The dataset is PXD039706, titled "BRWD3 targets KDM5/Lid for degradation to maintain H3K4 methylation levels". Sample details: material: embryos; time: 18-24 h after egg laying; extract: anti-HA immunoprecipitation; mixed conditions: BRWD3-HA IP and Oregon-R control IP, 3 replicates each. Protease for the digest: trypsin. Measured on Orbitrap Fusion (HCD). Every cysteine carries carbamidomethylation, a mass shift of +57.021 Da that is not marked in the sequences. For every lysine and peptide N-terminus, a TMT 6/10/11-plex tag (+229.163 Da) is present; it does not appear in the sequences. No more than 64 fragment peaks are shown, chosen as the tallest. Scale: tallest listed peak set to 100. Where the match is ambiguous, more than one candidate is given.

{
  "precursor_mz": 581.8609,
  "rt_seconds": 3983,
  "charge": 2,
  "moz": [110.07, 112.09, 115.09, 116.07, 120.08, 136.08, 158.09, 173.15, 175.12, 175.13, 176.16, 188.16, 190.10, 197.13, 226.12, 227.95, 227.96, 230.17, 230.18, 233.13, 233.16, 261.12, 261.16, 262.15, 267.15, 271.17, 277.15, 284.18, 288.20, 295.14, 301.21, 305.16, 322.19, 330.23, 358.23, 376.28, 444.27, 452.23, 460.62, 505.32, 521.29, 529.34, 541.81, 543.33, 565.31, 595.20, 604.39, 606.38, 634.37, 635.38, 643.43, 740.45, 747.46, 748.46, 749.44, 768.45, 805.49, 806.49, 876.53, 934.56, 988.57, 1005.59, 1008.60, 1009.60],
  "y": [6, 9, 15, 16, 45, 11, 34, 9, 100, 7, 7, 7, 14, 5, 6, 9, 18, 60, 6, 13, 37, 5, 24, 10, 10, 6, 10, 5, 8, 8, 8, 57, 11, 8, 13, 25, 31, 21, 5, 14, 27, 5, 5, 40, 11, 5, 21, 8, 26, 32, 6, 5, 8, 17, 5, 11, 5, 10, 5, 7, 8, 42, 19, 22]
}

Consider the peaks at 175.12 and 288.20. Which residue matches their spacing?
The gap equals 113.08 and corresponds to leucine or isoleucine (L/I), which has a residue mass of 113.08.

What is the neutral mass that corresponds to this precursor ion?
1161.707 Da, which is the difference m/z − 1.00728 multiplied by 2.

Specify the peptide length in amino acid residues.
Number of residues: 7.

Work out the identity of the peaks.
y1 175.12, y2 288.20, y4 529.34, y6 805.49, b1 358.23, b2 521.29, b3 634.37, b4 747.46, y1-NH3 158.09, y2-NH3 271.17, a1 330.23, a3 606.38, R-NH3 immonium 112.09, Y immonium 136.08, intact tag 230.17

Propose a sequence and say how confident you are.
QYLLQLR
Confidence: firm
Other contenders: n/a